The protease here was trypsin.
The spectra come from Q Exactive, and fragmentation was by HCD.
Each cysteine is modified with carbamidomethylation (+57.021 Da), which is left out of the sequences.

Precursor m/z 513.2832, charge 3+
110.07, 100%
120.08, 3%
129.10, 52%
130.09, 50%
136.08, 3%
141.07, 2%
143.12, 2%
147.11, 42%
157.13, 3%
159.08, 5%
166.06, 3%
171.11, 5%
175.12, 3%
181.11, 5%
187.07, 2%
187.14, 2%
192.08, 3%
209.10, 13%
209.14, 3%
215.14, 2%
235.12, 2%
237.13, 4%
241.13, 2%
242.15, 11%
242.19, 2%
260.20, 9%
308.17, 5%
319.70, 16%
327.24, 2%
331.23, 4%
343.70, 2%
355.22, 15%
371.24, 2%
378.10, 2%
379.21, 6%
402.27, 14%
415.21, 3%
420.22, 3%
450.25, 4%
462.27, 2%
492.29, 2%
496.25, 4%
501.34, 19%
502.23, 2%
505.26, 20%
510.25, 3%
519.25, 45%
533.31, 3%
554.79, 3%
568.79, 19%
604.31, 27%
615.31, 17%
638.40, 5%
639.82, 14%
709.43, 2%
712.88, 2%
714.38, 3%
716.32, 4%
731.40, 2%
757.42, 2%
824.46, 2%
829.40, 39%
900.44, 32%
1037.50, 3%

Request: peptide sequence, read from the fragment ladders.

The precursor at m/z 513.2832 with charge 3+ has a neutral mass of 1536.828 Da.

Reading from the C-terminal end, the y series starts at water plus a proton (19.018):
y1 147.11: +128.09 = K
y2 260.20: +113.09 = L/I
y3 331.23: +71.03 = A
y4 402.27: +71.04 = A
y5 501.34: +99.07 = V
y6 638.40: +137.06 = H
y7 709.43: +71.03 = A
y8 824.46: +115.03 = D
What is left from the last y ion to MH+: 713.38 = an open gap

b ladder, starting at 1.007 for a proton, read from the N-terminus:
b2 215.14: +214.13 = a gap that may be L/I + T (this step gives no order)
b3 371.24: +156.10 = R
b5 615.31: +244.07 = a gap that may be D + E, or M(+15.99) + P (this step gives no order)
b6 714.38: +99.07 = V
b7 829.40: +115.02 = D
b8 900.44: +71.04 = A
b9 1037.50: +137.06 = H

These steps get as far as [214.13 Da]R[244.07 Da]VDAHVAALK, leaving the gaps open. L = Leu or Ile.

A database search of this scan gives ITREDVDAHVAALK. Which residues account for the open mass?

IT weighs 214.132, for the gap of 214.13.
ED weighs 244.070, for the gap of 244.07.
Calculated mass 1536.826 Da; observed 1536.828 Da.

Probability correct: 99%
Explained peaks:
  110.07 Imm-H
  129.10 y1-H2O
  130.09 y1-NH3
  143.12 int VA-CO
  147.11 y1
  159.08 int DA-CO
  171.11 int VA
  181.11 int AH-CO
  187.07 int DA
  187.14 a2
  209.10 int AH
  209.14 int HV-CO
  215.14 b2
  237.13 int HV
  242.15 int VAA
  242.19 y2-H2O
  260.20 y2
  308.17 int AHV
  319.70 y6(2+)
  331.23 y3
  355.22 y7(2+)
  371.24 b3
  379.21 int AHVA
  402.27 y4
  415.21 b7(2+)
  462.27 y9(2+)
  501.34 y5
  502.23 int TRED
  510.25 b9-H2O(2+)
  519.25 b9(2+)
  568.79 b10(2+)
  604.31 b11(2+)
  615.31 b5
  638.40 y6
  639.82 b12(2+)
  709.43 y7
  712.88 y13(2+)
  714.38 b6
  824.46 y8
  829.40 b7
  900.44 b8
  1037.50 b9